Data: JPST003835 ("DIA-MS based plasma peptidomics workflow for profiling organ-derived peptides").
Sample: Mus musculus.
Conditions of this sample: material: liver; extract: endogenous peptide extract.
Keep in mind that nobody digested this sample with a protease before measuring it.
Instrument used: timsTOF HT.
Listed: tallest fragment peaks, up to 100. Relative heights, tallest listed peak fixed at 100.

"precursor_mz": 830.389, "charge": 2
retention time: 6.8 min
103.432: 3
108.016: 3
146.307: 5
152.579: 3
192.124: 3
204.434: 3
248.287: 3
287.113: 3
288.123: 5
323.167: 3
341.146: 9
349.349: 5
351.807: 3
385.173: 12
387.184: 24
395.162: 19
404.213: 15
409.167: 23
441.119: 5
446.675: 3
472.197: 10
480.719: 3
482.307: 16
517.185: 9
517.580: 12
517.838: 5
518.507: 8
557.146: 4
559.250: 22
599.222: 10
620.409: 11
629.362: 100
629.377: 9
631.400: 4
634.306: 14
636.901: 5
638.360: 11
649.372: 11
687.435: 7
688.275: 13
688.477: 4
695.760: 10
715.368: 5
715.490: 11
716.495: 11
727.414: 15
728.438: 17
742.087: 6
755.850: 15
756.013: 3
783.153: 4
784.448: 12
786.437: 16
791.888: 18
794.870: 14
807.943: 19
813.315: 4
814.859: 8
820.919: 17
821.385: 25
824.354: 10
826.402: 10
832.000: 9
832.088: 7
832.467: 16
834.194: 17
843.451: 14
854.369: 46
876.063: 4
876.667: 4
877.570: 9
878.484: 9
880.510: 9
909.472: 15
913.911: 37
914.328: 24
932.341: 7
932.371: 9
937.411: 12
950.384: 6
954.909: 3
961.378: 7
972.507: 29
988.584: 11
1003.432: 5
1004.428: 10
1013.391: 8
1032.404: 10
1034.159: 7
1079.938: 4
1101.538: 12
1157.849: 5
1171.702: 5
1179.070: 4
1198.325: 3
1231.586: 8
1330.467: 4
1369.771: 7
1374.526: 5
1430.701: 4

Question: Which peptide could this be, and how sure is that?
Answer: ASEAAEEEDVPKQKE
Est. probability: 0.99

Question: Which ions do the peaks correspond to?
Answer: 404.21 [y3]; 629.36 [y5]; 728.44 [y6]; 843.45 [y7]; 972.51 [y8]; 1101.54 [y9]; 794.87 [y14++]; 288.12 [b3]; 688.28 [b7]; 932.34 [b9]; 387.18 [y3-NH3]; 341.15 [b4-H2O]; 914.33 [b9-H2O]; 1013.39 [b10-H2O]; 821.39 [precursor-H2O++]; 482.31 [int. PKQK]

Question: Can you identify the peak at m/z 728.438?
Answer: m/z 728.438 is assigned as y6, that is, the last 6 residues (VPKQKE), charge 1+.